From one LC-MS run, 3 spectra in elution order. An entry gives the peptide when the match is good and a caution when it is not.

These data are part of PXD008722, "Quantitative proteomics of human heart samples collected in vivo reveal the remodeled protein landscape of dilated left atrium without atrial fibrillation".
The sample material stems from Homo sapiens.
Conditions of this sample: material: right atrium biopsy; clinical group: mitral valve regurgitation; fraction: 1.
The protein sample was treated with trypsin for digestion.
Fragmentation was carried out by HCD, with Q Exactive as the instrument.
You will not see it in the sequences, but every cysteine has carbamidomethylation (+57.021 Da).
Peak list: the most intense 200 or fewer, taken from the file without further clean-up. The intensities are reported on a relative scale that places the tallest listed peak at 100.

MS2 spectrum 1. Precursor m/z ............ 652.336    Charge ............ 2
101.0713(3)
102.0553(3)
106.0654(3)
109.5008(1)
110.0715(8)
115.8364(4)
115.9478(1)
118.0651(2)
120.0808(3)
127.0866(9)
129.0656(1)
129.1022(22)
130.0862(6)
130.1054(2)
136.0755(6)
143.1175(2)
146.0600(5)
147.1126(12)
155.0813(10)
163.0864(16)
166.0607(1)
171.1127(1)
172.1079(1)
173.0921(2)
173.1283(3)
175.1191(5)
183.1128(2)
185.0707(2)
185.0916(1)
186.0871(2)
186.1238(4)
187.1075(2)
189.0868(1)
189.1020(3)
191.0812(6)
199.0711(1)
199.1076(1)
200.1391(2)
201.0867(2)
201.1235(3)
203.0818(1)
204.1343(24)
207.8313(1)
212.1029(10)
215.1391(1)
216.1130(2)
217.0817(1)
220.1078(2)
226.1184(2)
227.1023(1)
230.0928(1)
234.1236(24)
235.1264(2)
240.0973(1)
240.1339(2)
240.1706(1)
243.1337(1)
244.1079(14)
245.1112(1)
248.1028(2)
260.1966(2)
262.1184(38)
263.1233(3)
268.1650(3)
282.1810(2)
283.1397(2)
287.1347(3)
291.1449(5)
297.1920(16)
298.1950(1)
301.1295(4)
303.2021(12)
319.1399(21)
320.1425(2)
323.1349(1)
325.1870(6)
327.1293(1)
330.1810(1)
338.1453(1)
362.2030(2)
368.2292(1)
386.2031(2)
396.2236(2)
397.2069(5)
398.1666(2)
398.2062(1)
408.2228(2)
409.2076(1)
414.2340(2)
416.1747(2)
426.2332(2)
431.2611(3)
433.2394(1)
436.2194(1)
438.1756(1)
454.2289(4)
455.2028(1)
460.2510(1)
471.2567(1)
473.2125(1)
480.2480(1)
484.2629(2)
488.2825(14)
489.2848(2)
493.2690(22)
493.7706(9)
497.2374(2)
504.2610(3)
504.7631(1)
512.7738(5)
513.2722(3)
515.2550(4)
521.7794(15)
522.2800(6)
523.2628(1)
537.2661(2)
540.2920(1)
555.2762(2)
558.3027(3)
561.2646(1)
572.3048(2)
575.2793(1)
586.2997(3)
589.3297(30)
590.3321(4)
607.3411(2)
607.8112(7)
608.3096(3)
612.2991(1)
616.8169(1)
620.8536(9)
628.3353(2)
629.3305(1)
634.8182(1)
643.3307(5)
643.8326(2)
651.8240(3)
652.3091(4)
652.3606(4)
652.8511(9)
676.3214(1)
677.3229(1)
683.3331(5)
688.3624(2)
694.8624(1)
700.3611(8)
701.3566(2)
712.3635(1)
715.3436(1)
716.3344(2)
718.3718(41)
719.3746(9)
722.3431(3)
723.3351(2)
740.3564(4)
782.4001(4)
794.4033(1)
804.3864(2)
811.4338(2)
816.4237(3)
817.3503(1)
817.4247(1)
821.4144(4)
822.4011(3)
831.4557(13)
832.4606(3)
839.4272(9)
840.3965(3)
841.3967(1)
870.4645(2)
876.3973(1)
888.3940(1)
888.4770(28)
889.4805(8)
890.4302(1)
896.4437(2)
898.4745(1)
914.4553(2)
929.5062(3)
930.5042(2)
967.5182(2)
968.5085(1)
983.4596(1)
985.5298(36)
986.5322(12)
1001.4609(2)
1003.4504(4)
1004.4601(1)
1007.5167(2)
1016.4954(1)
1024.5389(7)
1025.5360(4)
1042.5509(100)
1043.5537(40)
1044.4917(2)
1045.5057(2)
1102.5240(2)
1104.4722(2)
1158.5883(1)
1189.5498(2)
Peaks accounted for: 147.1126 is y1 +K, 204.1343 is y2 +G, 303.2021 is y3 +V, 431.2611 is y4 +Q, 488.2825 is y5 +G, 589.3297 is y6 +T, 718.3718 is y7 +E, 831.4557 is y8 +L, 888.4770 is y9 +G, 985.5298 is y10 +P, 493.2690 is y10++, 1042.5509 is y11 +G, 521.7794 is y11++, 616.8169 is y12++ +W(kyn), 262.1184 is b2 +AW(kyn), 319.1399 is b3 +G, 473.2125 is b5 +PG, 586.2997 is b6 +L, 715.3436 is b7 +E, 1001.4609 is b10 +TGQ, 129.1022 is y1-H2O, 130.0862 is y1-NH3, 186.1238 is y2-H2O, 187.1075 is y2-NH3, 414.2340 is y4-NH3, 471.2567 is y5-NH3, 572.3048 is y6-NH3, 700.3611 is y7-H2O, 870.4645 is y9-H2O, 967.5182 is y10-H2O, 968.5085 is y10-NH3, 484.2629 is y10-H2O++, 1024.5389 is y11-H2O, 512.7738 is y11-H2O++, 607.8112 is y12-H2O++, 244.1079 is b2-H2O, 301.1295 is b3-H2O, 455.2028 is b5-H2O, 983.4596 is b10-H2O, 234.1236 is a2, 291.1449 is a3, 558.3027 is a6, 643.3307 is precursor-H2O++, 127.0866 is GP-CO internal, 143.1175 is GL-CO internal, 155.0813 is GP internal, 171.1127 is GL internal, 186.0871 is GQ internal, 212.1029 is GPG internal, 215.1391 is LE-CO internal, 220.1078 is W(kyn)G-CO internal, 243.1337 is LE internal, 248.1028 is W(kyn)G internal, 268.1650 is PGL internal, 287.1347 is TGQ internal, 325.1870 is GPGL internal, 386.2031 is TGQV internal, 397.2069 is PGLE internal, 416.1747 is ETGQ internal, 555.2762 is PGLETG internal, 101.0713 is imm(Q), 102.0553 is imm(E), 130.1054 is y1-H2O isotope, 235.1264 is a2 isotope, 245.1112 is b2-H2O isotope, 263.1233 is b2 isotope, 320.1425 is b3 isotope, 398.2062 is PGLE internal isotope, 489.2848 is y5 isotope, 493.7706 is y10++ isotope, 513.2722 is y11-H2O++ isotope, 522.2800 is y11++ isotope, 590.3321 is y6 isotope, 608.3096 is y12-H2O++ isotope, 643.8326 is precursor-H2O++ isotope, 719.3746 is y7 isotope, 832.4606 is y8 isotope, 889.4805 is y9 isotope, 986.5322 is y10 isotope, 1025.5360 is y11-H2O isotope, 1043.5537 is y11 isotope
Putative IDs:
1) AW(kyn)GPGLETGQVGK (prob. 90%)
Modifications: oxidation to kynurenine on W2
Intensity explained: 71%
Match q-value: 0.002

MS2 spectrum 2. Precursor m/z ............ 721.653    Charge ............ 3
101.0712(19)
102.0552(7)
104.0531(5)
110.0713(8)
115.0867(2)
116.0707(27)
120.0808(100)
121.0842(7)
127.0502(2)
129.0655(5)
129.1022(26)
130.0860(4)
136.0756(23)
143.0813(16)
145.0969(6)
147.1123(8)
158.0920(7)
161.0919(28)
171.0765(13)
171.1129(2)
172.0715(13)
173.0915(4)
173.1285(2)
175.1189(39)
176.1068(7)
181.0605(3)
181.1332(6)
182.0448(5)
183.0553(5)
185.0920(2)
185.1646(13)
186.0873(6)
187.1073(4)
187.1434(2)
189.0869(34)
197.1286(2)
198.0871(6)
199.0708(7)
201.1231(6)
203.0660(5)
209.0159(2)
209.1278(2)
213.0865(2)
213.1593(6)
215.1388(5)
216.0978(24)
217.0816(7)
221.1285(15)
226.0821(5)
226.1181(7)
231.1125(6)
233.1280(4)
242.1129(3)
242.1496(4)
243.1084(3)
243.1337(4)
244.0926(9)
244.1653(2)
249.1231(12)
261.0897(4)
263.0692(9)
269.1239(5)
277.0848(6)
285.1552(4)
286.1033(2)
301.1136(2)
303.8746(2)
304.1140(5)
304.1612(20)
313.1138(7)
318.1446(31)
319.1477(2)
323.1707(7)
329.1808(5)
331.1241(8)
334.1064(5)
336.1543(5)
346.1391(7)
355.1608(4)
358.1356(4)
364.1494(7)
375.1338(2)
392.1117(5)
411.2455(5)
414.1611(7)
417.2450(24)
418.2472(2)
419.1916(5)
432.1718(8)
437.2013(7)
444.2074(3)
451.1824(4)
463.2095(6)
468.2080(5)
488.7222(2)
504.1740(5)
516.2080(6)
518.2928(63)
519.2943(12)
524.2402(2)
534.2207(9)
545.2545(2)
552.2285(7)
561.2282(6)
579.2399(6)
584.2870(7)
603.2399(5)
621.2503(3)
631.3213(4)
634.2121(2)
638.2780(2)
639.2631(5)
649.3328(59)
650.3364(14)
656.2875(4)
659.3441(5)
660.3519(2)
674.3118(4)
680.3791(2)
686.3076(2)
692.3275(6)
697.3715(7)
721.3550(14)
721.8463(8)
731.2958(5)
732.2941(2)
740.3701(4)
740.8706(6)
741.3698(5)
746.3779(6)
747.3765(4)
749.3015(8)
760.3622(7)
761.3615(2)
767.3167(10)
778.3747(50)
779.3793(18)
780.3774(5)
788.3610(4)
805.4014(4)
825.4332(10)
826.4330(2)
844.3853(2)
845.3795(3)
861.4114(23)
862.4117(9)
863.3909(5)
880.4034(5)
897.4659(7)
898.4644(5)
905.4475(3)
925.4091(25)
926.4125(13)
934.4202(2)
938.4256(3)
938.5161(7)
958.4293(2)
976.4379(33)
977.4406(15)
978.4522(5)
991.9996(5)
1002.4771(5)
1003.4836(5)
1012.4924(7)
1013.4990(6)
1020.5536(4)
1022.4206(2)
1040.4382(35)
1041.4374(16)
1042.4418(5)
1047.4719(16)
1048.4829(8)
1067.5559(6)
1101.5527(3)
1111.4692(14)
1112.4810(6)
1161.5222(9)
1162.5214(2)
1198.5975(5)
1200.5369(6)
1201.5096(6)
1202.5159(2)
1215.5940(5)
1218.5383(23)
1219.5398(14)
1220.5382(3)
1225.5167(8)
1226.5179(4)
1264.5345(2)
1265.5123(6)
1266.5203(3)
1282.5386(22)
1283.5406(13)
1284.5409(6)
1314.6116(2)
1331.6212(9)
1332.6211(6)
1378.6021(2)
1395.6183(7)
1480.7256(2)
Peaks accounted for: 175.1189 is y1 +R, 304.1612 is y2 +E, 417.2450 is y3 +L, 209.1278 is y3++, 518.2928 is y4 +T, 649.3328 is y5 +M, 778.3747 is y6 +E, 925.4091 is y7 +M(ox), 463.2095 is y7++, 1040.4382 is y8 +D, 1111.4692 is y9 +A, 1225.5167 is y10 +N, 1282.5386 is y11 +G, 1395.6183 is y12 +L, 189.0869 is b2 +ST, 336.1543 is b3 +F, 437.2013 is b4 +T, 552.2285 is b5 +D, 639.2631 is b6 +S, 767.3167 is b7 +Q, 880.4034 is b8 +L, 158.0920 is y1-NH3, 631.3213 is y5-H2O, 760.3622 is y6-H2O, 861.4114 is y7-CH4SO, 976.4379 is y8-CH4SO, 1022.4206 is y8-H2O, 1047.4719 is y9-CH4SO, 1161.5222 is y10-CH4SO, 1218.5383 is y11-CH4SO, 1264.5345 is y11-H2O, 1265.5123 is y11-NH3, 1331.6212 is y12-CH4SO, 1378.6021 is y12-NH3, 171.0765 is b2-H2O, 318.1446 is b3-H2O, 419.1916 is b4-H2O, 534.2207 is b5-H2O, 621.2503 is b6-H2O, 749.3015 is b7-H2O, 161.0919 is a2, 171.1129 is LG internal, 172.0715 is GN internal, 186.0873 is NA internal, 187.1434 is TL-CO internal, 197.1286 is TL-H2O internal, 198.0871 is SQ-H2O internal, 199.0708 is TD-H2O internal, 203.0660 is DS internal, 215.1388 is TL internal, 216.0978 is SQ internal, 217.0816 is TD internal, 221.1285 is TF-CO internal, 231.1125 is TF-H2O internal, 242.1496 is QL internal, 243.1084 is GNA internal, 243.1337 is LE internal, 249.1231 is TF internal, 261.0897 is EM internal, 263.0692 is DM(ox) internal, 277.0848 is M(ox)E internal, 285.1552 is LGN internal, 286.1033 is TDS-H2O internal, 301.1136 is NAD internal, 304.1140 is TDS internal, 313.1138 is DSQ-H2O internal, 329.1808 is SQL internal, 331.1241 is DSQ internal, 334.1064 is ADM(ox) internal, 346.1391 is FTD-H2O internal, 358.1356 is GNAD internal, 364.1494 is FTD internal, 392.1117 is DM(ox)E internal, 432.1718 is TDSQ internal, 444.2074 is DSQL internal, 451.1824 is FTDS internal, 101.0712 is imm(Q), 102.0552 is imm(E), 104.0531 is imm(M), 120.0808 is imm(F), 121.0842 is imm(F) isotope, 319.1477 is b3-H2O isotope, 418.2472 is y3 isotope, 519.2943 is y4 isotope, 650.3364 is y5 isotope, 761.3615 is y6-H2O isotope, 779.3793 is y6 isotope, 780.3774 is y6 2nd isotope, 862.4117 is y7-CH4SO isotope, 926.4125 is y7 isotope, 977.4406 is y8-CH4SO isotope, 978.4522 is y8-CH4SO 2nd isotope, 1041.4374 is y8 isotope, 1042.4418 is y8 2nd isotope, 1048.4829 is y9-CH4SO isotope, 1112.4810 is y9 isotope, 1162.5214 is y10-CH4SO isotope, 1219.5398 is y11-CH4SO isotope, 1220.5382 is y11-CH4SO 2nd isotope, 1226.5179 is y10 isotope, 1266.5203 is y11-NH3 isotope, 1283.5406 is y11 isotope, 1284.5409 is y11 2nd isotope, 1332.6211 is y12-CH4SO isotope
Putative IDs:
1) STFTDSQLGNADM(ox)EMTLER as its M+1 isotope (prob. 99%)
Modifications: oxidation on M13
Intensity explained: 70%
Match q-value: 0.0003

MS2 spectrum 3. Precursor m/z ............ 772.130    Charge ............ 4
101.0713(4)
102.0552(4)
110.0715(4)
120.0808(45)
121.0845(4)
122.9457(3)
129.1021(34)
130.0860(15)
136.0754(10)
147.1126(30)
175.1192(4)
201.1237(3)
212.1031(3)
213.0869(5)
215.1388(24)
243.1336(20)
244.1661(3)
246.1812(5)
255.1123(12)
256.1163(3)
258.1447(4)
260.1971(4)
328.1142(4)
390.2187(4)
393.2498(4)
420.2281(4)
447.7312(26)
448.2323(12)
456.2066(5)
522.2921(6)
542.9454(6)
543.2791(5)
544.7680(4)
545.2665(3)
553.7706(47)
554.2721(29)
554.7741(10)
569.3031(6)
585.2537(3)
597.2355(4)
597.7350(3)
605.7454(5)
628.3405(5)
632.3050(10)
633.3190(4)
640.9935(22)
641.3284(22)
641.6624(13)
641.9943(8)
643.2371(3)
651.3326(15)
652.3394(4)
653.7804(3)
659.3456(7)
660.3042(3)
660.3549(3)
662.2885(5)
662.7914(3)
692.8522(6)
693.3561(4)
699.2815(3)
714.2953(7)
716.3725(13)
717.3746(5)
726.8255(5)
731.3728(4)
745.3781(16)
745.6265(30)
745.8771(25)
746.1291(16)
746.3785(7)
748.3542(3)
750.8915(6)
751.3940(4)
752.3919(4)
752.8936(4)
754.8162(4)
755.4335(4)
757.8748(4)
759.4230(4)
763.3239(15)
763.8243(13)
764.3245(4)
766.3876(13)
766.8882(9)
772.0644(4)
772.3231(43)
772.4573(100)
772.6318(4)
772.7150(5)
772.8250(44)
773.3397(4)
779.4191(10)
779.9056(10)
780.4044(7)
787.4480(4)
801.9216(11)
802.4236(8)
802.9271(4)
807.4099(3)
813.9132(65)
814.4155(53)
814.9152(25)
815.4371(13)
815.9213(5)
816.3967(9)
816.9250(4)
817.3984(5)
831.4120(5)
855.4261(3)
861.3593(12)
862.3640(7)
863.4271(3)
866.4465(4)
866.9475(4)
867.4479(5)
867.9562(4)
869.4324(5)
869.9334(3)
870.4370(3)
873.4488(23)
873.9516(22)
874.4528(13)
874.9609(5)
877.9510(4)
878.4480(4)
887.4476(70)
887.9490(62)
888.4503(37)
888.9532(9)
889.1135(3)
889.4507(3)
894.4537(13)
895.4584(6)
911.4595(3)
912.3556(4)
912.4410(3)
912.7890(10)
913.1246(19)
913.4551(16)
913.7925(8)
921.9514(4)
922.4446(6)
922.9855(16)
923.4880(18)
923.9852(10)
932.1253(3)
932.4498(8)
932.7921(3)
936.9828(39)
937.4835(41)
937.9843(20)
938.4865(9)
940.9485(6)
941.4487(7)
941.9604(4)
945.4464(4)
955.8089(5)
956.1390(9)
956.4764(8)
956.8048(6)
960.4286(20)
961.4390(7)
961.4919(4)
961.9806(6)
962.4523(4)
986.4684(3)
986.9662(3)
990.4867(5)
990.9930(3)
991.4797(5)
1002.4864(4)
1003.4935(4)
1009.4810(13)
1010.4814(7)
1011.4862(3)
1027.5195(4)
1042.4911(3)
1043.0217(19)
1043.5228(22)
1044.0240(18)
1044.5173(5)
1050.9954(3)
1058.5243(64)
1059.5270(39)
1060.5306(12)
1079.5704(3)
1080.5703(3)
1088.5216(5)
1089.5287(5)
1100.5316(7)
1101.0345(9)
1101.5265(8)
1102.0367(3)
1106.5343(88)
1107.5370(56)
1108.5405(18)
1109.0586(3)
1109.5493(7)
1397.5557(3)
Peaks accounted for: none
Putative IDs: none found